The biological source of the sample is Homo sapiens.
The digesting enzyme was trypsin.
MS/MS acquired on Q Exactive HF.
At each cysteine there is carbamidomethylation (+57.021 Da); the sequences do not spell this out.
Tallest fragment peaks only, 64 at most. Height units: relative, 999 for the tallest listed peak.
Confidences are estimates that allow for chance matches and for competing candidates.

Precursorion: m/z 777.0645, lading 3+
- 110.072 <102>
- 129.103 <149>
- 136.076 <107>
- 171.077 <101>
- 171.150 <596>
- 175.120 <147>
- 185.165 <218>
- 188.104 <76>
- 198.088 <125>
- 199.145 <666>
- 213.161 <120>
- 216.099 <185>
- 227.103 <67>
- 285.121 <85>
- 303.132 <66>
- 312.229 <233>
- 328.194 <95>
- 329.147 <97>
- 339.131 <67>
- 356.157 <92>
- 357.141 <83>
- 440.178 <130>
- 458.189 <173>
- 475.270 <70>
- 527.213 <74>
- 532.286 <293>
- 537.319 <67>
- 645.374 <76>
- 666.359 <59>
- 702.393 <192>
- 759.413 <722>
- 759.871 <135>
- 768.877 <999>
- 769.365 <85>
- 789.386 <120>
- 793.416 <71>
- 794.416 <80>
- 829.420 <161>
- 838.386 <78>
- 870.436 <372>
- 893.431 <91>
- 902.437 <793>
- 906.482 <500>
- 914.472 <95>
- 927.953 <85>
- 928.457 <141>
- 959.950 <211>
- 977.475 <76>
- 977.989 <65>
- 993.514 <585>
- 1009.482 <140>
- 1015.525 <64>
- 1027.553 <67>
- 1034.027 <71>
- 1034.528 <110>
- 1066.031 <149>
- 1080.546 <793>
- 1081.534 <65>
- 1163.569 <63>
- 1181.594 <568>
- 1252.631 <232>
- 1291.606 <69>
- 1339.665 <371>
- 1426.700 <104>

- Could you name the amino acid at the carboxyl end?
  Lysine (K).

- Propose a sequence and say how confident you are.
  VVIVDPETGKEM[+15.9949]SVYEAYRK
Confidence: 99%
Not ruled out: none found

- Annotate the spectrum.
  y1-H2O	129.103
Imm-Y	136.076
a2	171.150
b2	199.145
b3	312.229
int. YEAY	527.213
y4	537.319
y5	666.359
y13^2	789.386
y6	829.420
y15-CH4SO^2	870.436
y15-H2O^2	893.431
y15^2	902.437
y16-CH4SO^2	927.953
y16-CH4SO^2 iso1	928.457
y16^2	959.950
y17^2	1009.482
y8	1015.525
y18-CH4SO^2	1034.027
y18-CH4SO^2 iso1	1034.528
y18^2	1066.031
y10	1291.606

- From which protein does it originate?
  Plectin (PLEC, Q15149), residues 4278 to 4297.

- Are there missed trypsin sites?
  Yes, 2; the enzyme did not cut after K10 and R19.

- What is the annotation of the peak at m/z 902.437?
  m/z 902.437 represents y15^2, namely the last 15 residues (PETGKEMSVYEAYRK), charge 2+.